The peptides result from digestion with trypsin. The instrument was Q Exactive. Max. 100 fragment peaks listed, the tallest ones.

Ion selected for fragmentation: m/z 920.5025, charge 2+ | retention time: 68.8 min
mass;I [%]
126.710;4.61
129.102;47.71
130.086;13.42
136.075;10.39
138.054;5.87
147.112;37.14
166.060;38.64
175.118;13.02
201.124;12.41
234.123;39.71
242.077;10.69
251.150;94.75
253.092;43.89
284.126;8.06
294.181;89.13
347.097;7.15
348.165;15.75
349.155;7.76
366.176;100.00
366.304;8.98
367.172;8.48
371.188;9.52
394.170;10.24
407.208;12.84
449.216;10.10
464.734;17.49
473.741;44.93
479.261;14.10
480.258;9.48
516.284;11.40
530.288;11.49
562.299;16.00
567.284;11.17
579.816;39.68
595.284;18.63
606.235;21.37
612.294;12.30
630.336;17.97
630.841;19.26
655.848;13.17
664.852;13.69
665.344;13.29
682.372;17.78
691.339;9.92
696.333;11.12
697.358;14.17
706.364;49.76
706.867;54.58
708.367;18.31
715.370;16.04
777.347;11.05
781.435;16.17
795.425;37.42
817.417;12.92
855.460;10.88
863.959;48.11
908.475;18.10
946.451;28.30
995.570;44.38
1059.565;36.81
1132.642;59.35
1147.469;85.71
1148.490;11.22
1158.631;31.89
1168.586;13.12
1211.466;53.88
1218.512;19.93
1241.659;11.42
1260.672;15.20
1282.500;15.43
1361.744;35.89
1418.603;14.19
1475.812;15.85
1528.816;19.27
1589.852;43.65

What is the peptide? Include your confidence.
IHDLTQHTIVTSTVFK (prob. 0.99)

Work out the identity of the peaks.
129.102: y1-H2O+
130.086: y1-NH3+
147.112: y1+
201.124: VT internal
251.150: b2+
253.092: HD internal
294.181: y2+
348.165: b3-H2O+
366.176: b3+
367.172: TQH internal
464.734: b8-H2O++
473.741: b8++
479.261: b4+
480.258: LTQH internal
530.288: b9++
562.299: b5-H2O+
579.816: b10++
630.336: b11++
630.841: y11++
664.852: b12-H2O++
665.344: y6-NH3+
682.372: y6+
691.339: b6-NH3+
708.367: b6+
715.370: b13-H2O++
781.435: y7+
795.425: y14++
855.460: y15-NH3++
863.959: y15++
995.570: y9+
1059.565: b9+
1132.642: y10+
1158.631: b10+
1241.659: b11-H2O+
1260.672: y11+
1361.744: y12+
1528.816: b14-H2O+
1589.852: y14+

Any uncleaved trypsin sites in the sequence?
No site was missed.

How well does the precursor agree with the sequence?
The calculated value is m/z 920.5018, and the resulting error is +0.8 ppm.

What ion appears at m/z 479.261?
For m/z 479.261, the assignment is b4+: the first 4 residues (IHDL), charge 1+.